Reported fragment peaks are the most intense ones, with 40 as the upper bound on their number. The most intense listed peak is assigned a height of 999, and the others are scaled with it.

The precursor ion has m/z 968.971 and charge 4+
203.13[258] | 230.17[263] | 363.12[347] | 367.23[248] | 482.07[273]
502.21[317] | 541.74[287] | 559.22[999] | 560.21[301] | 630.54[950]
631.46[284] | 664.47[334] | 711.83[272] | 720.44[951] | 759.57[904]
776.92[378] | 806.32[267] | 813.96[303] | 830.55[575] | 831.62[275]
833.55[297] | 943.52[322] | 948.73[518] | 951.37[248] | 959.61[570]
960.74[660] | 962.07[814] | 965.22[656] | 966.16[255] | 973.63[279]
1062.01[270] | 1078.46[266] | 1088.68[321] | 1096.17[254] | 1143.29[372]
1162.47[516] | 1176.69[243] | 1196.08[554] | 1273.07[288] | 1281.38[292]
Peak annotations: 502.21: y4 | 559.22: y5 | 560.21: y5 13C | 630.54: y6 | 631.46: y6 13C | 720.44: b13^2 | 759.57: y7 | 776.92: b14^2 | 830.55: y8 | 831.62: y8 13C | 943.52: y9
Best candidate: NQDIAPLRAEMEAIYSPSELEGLSDEALAEAGNNVR (90%)
Elemental formula: C163H262N46O61S | Monoisotopic mass: 3871.8534 Da | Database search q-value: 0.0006 | Source protein: DNA-directed RNA polymerase subunit beta (rpoB, A9W8N8) | Protein positions: 1158-1193 | Precursor neutral mass: 3871.855 Da

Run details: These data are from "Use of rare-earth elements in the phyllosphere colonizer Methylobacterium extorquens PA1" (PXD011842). This sample is of Methylorubrum extorquens PA1 origin. Sample details: strain: PA1; material: bacterial cells. Cleavage enzyme: trypsin. Instrument and fragmentation method: Orbitrap Fusion, HCD. Fragments were measured at unit resolution, so match them within 0.5 m/z.